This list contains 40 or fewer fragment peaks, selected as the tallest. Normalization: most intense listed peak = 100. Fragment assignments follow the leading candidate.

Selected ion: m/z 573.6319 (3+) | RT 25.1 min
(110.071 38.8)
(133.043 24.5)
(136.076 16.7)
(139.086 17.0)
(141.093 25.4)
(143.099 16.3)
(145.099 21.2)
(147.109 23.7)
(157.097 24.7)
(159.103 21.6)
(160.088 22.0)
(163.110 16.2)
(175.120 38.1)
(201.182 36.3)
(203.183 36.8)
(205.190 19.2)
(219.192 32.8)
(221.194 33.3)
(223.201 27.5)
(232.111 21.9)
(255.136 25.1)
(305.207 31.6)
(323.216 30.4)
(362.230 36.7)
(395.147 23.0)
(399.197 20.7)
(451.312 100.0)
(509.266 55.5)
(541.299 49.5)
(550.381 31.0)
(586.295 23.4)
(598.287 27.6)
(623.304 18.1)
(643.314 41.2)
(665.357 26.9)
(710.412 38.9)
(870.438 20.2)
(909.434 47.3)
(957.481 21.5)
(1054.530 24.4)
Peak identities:
175.12	y1
362.23	b1
509.27	b2
586.30	y5
643.31	y6
665.36	b4
870.44	y9
957.48	y10
1054.53	y11
Likeliest peptide: [iTRAQ8plex]-GM[Oxidation]VGPSGGLGPQGER
Certainty: near certain
Modifications: an iTRAQ 8-plex tag on the N-terminus and oxidation on M2; Molecular formula: C64[13C]7H119N22[15N]O24S; Theoretical neutral mass: 1717.8724 Da; Mass error: +0.8 ppm; Matched intensity: 24%; Bond coverage: 8 of 14

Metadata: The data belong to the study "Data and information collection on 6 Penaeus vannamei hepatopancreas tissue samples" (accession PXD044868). This one is from Penaeus vannamei. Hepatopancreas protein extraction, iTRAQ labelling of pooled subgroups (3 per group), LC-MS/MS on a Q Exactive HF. Sample conditions: material: hepatopancreas; treatment: white spot syndrome virus infection; time: 12 h post infection. Proteolysis was carried out with trypsin. Spectrometer: Q Exactive HF.